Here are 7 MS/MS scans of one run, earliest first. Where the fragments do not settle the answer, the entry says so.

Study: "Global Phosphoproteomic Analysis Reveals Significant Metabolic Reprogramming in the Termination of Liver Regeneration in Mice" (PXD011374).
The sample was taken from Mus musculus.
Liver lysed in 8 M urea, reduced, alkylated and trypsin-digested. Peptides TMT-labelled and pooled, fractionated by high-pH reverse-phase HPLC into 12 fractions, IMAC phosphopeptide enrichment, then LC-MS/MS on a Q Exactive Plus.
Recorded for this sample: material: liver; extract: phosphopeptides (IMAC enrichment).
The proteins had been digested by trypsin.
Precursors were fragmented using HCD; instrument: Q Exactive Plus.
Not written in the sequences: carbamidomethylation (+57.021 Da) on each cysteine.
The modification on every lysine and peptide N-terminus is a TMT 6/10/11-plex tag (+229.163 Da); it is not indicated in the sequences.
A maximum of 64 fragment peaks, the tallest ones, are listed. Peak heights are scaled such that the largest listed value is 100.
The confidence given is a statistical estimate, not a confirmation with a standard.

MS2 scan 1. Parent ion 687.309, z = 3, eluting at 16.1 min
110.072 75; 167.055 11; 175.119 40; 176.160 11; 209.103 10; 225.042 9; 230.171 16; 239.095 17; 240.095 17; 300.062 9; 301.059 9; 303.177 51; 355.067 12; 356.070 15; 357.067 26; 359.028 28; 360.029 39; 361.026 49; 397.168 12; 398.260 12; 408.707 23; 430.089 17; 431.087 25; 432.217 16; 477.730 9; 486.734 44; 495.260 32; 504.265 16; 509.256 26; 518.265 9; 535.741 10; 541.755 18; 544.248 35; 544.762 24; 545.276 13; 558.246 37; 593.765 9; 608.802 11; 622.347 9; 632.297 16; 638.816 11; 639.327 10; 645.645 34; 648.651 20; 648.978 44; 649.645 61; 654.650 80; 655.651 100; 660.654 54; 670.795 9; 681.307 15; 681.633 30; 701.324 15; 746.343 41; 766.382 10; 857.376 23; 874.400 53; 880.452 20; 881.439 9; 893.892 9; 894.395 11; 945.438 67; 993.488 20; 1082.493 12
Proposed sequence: S(ph)VSHGSNHAQNAEEQR, 85%; alternatively SVS(ph)HGSNHAQNAEEQR, 10%
The fragments leave the site open.
Calculated monoisotopic mass: 2058.9071 Da; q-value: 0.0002; Protein's organism: Mus musculus
Marked peaks, assuming the first: y1 175.119 | y2 303.177 | y3 432.217 | y5 632.297 | y6 746.343 | y7 874.400 | y8 945.438 | y9 1082.493 | y9²⁺ 541.755 | y12²⁺ 670.795 | b1 397.168 | b8²⁺ 558.246 | b9²⁺ 593.765 | y7-NH3 857.376 | b2-H3PO4 398.260 | b4-H3PO4 622.347 | b7-H3PO4 880.452 | b8-H3PO4²⁺ 509.256 | b10-H3PO4²⁺ 608.802 | prec-H3PO4³⁺ 654.650 | prec-H2O³⁺ 681.307 | prec-NH3³⁺ 681.633 | int(HA) 209.103 | immonium H 110.072 | tag ion 230.171

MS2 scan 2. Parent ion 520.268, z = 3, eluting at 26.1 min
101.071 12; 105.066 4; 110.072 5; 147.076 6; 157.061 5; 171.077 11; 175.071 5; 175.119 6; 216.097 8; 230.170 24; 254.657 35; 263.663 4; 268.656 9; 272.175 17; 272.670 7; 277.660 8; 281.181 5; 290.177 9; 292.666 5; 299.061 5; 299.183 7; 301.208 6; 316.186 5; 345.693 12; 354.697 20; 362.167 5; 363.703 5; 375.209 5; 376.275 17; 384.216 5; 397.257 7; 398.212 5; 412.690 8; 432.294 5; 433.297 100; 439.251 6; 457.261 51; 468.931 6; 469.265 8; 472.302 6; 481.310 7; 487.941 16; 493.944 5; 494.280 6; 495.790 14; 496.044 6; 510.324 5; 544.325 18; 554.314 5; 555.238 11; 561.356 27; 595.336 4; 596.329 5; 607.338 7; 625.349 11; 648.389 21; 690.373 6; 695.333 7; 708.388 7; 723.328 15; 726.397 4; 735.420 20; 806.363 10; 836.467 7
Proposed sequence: ASS(ph)PATSSQGK, 75%; alternatively AS(ph)SPATSSQGK, 25%
The fragments leave the site open.
Protein's organism: Mus musculus
Marked peaks, assuming the first: y1 376.275 | y2 433.297 | y3 561.356 | y3²⁺ 281.181 | y4 648.389 | y5 735.420 | y6 836.467 | b1 301.208 | b3 555.238 | b5 723.328 | y3-NH3 544.325 | y3-NH3²⁺ 272.670 | y4-NH3²⁺ 316.186 | b3-H3PO4 457.261 | b4-H3PO4 554.314 | b5-H3PO4 625.349 | b6-H3PO4 726.397 | b6-H2O 806.363 | a5 695.333 | int(SS-CO) 147.076 | int(SS-H2O) 157.061 | int(SS) 175.071 | int(SQ) 216.097 | immonium Q 101.071 | tag ion 230.170

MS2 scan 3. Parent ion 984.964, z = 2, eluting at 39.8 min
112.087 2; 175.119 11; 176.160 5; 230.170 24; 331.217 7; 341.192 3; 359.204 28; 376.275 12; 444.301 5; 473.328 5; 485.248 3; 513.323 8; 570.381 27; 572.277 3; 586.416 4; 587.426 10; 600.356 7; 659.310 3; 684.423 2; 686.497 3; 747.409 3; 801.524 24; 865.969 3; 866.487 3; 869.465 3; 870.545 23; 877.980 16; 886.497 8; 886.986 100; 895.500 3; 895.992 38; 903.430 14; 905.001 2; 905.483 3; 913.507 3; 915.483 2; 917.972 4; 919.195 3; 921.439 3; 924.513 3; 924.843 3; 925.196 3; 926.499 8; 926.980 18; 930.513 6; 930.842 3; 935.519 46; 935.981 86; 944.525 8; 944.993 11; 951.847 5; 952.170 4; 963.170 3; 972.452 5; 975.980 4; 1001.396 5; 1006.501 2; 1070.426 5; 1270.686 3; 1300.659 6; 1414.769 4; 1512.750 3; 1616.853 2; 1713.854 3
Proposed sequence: KVDS(ph)PFSSGS(ph)PSR, 95%
Calculated monoisotopic mass: 1967.9161 Da; Protein's organism: Mus musculus
Marked peaks: y1 175.119 | y3 359.204 | b1 587.426 | b2 686.497 | b3 801.524 | y3-H2O 341.192 | y5-H3PO4 485.248 | y6-H3PO4 572.277 | y7-H3PO4 659.310 | y9-H3PO4 903.430 | y10-H3PO4 1070.426 | b4-H3PO4 870.545 | b10-H3PO4 1512.750 | prec-H3PO4²⁺ 935.981 | immonium R-NH3 112.087 | tag ion 230.170

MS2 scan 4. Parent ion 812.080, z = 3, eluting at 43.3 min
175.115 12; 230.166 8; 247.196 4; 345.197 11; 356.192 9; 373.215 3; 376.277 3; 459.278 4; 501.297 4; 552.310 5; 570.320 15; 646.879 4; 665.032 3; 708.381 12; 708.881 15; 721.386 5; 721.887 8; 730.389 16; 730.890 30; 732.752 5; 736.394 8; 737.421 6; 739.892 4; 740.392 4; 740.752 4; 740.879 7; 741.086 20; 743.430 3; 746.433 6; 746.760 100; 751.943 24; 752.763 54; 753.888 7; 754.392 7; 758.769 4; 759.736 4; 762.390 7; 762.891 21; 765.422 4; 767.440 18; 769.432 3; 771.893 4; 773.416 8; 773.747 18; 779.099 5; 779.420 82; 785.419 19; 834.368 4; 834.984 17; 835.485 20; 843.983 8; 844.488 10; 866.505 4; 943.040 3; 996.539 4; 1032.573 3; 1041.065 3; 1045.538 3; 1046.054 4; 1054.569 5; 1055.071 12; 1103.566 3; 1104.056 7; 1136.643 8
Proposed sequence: DRS(ph)PS(ph)PLRGNVVPSPLPTR, 99%
Calculated monoisotopic mass: 2433.2134 Da; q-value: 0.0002; Protein's organism: Mus musculus
Marked peaks: y3 373.215 | y7 767.440 | y8 866.505 | y11 1136.643 | y12²⁺ 646.879 | y14²⁺ 751.943 | b1 345.197 | b2 501.297 | y3-NH3 356.192 | y14-NH3²⁺ 743.430 | y16-H3PO4²⁺ 834.984 | y18-H3PO4²⁺ 996.539 | b3-H3PO4 570.320 | b5-H3PO4 834.368 | b12-H3PO4²⁺ 785.419 | prec-H3PO4³⁺ 779.420 | y16-H3PO4²⁺ 13C 835.485

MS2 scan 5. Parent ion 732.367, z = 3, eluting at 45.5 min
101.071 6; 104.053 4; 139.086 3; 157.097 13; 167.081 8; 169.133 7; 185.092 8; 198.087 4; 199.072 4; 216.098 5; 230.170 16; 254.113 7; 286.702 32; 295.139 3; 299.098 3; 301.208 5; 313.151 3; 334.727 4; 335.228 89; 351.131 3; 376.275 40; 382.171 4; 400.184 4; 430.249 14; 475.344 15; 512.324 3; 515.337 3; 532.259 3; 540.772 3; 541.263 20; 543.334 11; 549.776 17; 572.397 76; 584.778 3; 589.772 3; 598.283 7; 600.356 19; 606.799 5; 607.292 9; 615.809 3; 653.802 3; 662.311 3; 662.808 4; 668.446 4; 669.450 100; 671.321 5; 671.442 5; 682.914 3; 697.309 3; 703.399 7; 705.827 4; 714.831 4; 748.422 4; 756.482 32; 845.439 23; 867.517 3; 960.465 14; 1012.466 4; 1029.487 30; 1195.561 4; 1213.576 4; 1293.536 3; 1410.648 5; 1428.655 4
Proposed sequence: AELGMNDS(ph)PSQSPPVK, 95%
Calculated monoisotopic mass: 2194.0747 Da; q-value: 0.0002
Marked peaks: y1 376.275 | y2 475.344 | y3 572.397 | y3²⁺ 286.702 | y4 669.450 | y4²⁺ 335.228 | y5 756.482 | b1 301.208 | b2 430.249 | b3 543.334 | b4 600.356 | b6 845.439 | b7 960.465 | y6-NH3 867.517 | b8-H3PO4 1029.487 | b10-H3PO4 1213.576 | b10-H2O 1293.536 | b12-H3PO4 1428.655 | a3 515.337 | int(PS-CO) 157.097 | int(PS-H2O) 167.081 | int(PS) 185.092 | int(SQ-H2O) 198.087 | int(SQ) 216.098 | int(PSQ-H2O) 295.139 | int(PSQ) 313.151 | int(PSQS) 400.184 | immonium Q 101.071 | immonium M 104.053 | tag ion 230.170

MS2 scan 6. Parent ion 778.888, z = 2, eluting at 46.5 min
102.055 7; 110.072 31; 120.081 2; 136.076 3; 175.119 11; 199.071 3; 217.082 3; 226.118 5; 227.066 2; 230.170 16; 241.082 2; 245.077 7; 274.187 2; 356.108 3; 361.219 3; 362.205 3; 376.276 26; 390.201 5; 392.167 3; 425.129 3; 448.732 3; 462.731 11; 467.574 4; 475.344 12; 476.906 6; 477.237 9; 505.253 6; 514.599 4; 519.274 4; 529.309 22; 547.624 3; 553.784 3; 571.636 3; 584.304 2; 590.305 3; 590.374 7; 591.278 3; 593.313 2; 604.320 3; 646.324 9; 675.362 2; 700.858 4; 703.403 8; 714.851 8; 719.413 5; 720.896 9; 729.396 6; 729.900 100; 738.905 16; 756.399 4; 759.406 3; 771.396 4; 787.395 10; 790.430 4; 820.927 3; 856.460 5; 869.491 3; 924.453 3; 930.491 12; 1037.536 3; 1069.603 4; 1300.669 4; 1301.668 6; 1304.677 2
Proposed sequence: CSLLSAS(ph)PASVR, 98%
Calculated monoisotopic mass: 1555.7632 Da; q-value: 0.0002; Protein's organism: Mus musculus
Marked peaks: y1 175.119 | y2 274.187 | y3 361.219 | y5 529.309 | b1 390.201 | b2 477.237 | b4 703.403 | b5 790.430 | y8-H3PO4 756.399 | y9-H3PO4 869.491 | y11-H3PO4 1069.603 | b7-H3PO4 930.491 | a1 362.205 | prec-H3PO4²⁺ 729.900 | tag ion 230.170

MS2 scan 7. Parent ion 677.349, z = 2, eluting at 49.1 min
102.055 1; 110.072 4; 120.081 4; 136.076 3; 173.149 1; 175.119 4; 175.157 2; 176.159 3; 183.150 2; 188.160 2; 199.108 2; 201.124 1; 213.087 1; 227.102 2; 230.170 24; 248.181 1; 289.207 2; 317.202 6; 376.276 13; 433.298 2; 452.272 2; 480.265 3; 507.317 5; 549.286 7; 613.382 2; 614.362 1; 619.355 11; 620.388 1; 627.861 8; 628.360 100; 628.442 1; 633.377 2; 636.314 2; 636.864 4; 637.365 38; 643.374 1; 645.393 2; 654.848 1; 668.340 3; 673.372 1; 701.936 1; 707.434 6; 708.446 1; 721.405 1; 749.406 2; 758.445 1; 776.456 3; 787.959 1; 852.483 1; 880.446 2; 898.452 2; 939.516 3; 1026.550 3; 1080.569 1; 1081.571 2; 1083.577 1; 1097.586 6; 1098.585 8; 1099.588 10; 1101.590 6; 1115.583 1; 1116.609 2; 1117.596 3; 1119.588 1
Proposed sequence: SYS(ph)SLMK, 95%
Calculated monoisotopic mass: 1352.6817 Da; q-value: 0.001; Protein's organism: Mus musculus
Marked peaks: y1 376.276 | y2 507.317 | y4 707.434 | b1 317.202 | b2 480.265 | y5-H3PO4 776.456 | y6-H3PO4 939.516 | b3-H3PO4 549.286 | b4-H3PO4 636.314 | b5-H3PO4 749.406 | b6-H3PO4 880.446 | a1 289.207 | a2 452.272 | prec-H3PO4²⁺ 628.360 | prec-H2O²⁺ 668.340 | int(SL) 201.124 | immonium Y 136.076 | tag ion 230.170